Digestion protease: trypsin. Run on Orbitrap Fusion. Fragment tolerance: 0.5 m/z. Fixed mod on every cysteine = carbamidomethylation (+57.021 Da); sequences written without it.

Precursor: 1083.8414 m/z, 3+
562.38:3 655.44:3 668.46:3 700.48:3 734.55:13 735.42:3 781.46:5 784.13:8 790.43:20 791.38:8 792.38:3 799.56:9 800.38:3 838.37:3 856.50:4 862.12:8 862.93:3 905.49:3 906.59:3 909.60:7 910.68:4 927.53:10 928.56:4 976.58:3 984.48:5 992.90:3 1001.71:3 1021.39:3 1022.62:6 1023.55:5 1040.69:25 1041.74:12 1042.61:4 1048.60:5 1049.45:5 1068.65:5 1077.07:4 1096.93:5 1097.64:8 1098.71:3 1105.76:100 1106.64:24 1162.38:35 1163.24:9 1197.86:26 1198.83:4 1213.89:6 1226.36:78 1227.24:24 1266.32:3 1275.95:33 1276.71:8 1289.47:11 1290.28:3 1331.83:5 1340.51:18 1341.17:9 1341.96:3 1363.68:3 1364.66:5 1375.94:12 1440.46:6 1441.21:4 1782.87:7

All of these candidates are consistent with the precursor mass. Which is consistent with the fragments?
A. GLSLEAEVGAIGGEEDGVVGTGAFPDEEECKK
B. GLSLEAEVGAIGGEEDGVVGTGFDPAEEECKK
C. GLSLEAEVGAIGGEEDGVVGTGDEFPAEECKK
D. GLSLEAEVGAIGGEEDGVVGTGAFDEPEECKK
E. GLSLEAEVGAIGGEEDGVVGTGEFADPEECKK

E - GLSLEAEVGAIGGEEDGVVGTGEFADPEECKK. Count of matched b and y ions: 21 for A, 21 for B, 21 for C, 22 for D and 25 for E.

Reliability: firm, 99%
Assignments: y21++ 1105.76, y24++ 1226.36, y22++ 1162.38, y25++ 1275.95, y23++ 1197.86, b11+ 1040.69, y6+ 790.43, y26++ 1340.51, y13++ 734.55, y27++ 1375.94, b11+ isotope 1041.74, b10+ 927.53, b8+ 799.56, y16++ 862.12, b12+ 1097.64, y6+ isotope 791.38, b19+ 1782.87, b10-H2O+ 909.60, b11-H2O+ 1022.62, b8-H2O+ 781.46, y19++ 1048.60, b9+ 856.50, y20++ 1077.07, b10+ isotope 928.56, b10-H2O+ isotope 910.68, b12+ isotope 1098.71, y8+ 976.58, y11++ 655.44, b8+ isotope 800.38, y7+ 905.49, b7+ 700.48, y9++ 562.38